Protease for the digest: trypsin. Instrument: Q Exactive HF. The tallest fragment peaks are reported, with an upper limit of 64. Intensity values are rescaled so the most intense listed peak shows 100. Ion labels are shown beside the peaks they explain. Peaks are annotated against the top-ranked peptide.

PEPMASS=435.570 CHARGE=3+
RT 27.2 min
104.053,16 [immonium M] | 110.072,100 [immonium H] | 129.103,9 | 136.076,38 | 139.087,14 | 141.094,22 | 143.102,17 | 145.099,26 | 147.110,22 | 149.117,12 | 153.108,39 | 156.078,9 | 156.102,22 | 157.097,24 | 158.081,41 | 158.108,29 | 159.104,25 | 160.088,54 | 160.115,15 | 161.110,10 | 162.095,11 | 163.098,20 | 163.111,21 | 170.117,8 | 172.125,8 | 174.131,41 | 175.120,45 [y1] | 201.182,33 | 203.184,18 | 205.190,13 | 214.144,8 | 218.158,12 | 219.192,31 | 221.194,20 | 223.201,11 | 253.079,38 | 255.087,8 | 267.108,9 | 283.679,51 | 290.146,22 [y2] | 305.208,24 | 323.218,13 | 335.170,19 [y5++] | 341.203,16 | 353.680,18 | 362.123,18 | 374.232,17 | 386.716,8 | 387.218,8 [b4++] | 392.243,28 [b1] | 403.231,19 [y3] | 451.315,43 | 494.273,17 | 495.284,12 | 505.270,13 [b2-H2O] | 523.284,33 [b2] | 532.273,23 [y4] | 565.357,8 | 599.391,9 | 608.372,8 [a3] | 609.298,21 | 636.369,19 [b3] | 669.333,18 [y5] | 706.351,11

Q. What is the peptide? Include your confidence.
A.
- (itraq8)-SMIHELN(deam)R (0.99)

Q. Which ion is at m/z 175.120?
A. The identity of the m/z 175.120 peak is y1: the last residue (R), charge 1+.

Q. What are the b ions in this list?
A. b1, b2, b3 and b4.

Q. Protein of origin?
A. Translocon Sec61/SecY plug domain-containing protein (C7M84_011158, A0A3R7NYQ7), residues 473 to 480; the same sequence is also encoded elsewhere (other genes: 2).